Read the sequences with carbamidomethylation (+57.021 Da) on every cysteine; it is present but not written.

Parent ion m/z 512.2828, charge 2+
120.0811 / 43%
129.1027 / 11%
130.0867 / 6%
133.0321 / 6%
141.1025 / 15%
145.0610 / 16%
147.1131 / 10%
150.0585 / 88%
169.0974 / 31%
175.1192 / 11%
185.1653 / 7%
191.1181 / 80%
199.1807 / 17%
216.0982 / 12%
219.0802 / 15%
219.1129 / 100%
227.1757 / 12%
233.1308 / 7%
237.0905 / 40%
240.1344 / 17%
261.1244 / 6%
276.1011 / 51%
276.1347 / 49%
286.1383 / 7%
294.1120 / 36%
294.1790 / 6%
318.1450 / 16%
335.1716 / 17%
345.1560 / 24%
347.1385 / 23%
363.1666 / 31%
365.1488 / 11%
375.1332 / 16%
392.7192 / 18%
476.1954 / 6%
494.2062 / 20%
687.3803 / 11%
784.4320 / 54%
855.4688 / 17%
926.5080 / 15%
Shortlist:
* PAAPGQDLVR [0.99]
Modified residues: none | Chemical formula: C44H74N14O14 | Calculated mass: 1022.5509 Da | Explained intensity: 19% | Bonds covered: 5 of 9
Ions assigned: 175.1192 y1; 687.3803 y6; 784.4320 y7; 392.7192 y7^2+; 855.4688 y8; 926.5080 y9; 169.0974 b2; 240.1344 b3; 141.1025 a2

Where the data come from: This sample is of Moorella thermoacetica ATCC 39073 origin. Proteomics of the Moorella thermoacetica-CdS photosynthetic biohybrid system, aiming to clarify electron transport, CO2 fixation and energy production. The protein sample was treated with trypsin for digestion. The instrument was Orbitrap Fusion Lumos, and the fragmentation method was HCD.